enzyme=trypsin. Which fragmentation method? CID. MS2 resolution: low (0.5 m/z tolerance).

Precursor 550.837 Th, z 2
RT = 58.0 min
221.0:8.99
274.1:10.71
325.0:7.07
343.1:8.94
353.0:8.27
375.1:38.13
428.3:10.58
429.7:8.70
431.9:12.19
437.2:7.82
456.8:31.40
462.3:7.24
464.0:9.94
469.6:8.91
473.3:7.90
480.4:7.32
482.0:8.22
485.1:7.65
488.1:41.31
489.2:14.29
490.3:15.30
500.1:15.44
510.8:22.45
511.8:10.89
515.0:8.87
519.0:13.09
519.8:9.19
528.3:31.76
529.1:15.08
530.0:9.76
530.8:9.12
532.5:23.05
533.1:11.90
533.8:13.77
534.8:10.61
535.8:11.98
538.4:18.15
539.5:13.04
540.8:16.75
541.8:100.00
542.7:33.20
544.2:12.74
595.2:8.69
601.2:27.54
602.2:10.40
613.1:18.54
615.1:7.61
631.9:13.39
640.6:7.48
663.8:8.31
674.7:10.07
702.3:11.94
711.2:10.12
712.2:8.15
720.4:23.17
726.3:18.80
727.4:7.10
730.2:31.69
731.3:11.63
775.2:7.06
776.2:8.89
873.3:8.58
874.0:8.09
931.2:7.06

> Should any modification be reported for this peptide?
Negative.

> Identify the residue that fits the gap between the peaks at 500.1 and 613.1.
The residue matching the gap of 113.0 is leucine or isoleucine (L/I), residue mass 113.1.

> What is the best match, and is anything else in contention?
IGSLEILTVR
Posterior probability: 0.99

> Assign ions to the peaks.
274.1 (y(2)), 343.1 (a(4)), 353.0 (b(4)-H2O), 375.1 (y(3)), 456.8 (y(8)-H2O++), 485.1 (y(9)-H2O++), 488.1 (y(4)), 489.2 (y(4) iso1), 500.1 (b(5)), 541.8 (p-H2O++), 595.2 (b(6)-H2O), 601.2 (y(5)), 602.2 (y(5) iso1), 613.1 (b(6)), 726.3 (b(7)), 727.4 (b(7) iso1), 730.2 (y(6)), 731.3 (y(6) iso1)

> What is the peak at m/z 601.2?
The ion observed at m/z 601.2 is y(5). It represents the last 5 residues (ILTVR), charge 1+.

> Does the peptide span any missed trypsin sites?
No site was missed.